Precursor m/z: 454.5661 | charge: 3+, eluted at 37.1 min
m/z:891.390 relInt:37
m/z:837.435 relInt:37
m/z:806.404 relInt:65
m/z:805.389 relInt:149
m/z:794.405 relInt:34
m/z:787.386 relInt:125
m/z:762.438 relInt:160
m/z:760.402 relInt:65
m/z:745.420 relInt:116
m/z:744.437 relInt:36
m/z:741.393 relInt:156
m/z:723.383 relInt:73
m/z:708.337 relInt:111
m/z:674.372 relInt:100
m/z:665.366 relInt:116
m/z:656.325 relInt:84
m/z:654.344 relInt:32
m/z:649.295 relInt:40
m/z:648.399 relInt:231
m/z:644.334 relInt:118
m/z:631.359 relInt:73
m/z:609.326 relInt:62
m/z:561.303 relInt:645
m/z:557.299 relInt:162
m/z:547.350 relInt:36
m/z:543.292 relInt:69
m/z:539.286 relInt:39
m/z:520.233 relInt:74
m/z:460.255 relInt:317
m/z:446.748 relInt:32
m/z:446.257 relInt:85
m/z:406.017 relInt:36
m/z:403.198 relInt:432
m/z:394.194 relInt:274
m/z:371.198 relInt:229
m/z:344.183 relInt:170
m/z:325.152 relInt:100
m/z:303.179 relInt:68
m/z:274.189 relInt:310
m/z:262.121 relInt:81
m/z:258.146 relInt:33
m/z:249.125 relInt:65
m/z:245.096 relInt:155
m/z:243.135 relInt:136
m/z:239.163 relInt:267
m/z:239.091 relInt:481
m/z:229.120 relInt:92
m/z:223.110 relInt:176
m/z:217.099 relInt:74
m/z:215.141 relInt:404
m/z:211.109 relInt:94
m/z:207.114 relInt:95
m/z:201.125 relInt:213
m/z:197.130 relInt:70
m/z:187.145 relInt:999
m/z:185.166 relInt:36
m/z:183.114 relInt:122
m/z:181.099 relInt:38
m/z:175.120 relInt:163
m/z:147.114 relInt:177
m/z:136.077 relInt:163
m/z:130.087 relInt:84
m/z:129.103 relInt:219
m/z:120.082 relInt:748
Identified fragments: y1 175.120, y2 274.189, y4 460.255, y5 561.303, y6 708.337, y7 805.389, y7++ 403.198, b2 215.141, b3 344.183, b5 557.299, b6 654.344, y5-H2O 543.292, y7-CH4SO 741.393, y7-H2O 787.386, y7-CH4SO++ 371.198, y7-H2O++ 394.194, b2-H2O 197.130, b5-H2O 539.286, a2 187.145, internal EV-CO 201.125, internal EV-H2O 211.109, internal EV 229.120, internal LE 243.135, internal PM(ox) 245.096
Best hit: TLEVNPM(ox)TGEVR
Conf.: high, 99%
Modified residues: oxidation on M7
Molecular formula: C56H96N16O21S
Calculated mass: 1360.6657 Da
Protein's organism: Homo sapiens

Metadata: The material is from Homo sapiens. The protein sample was treated with trypsin for digestion. Fragmentation used: HCD.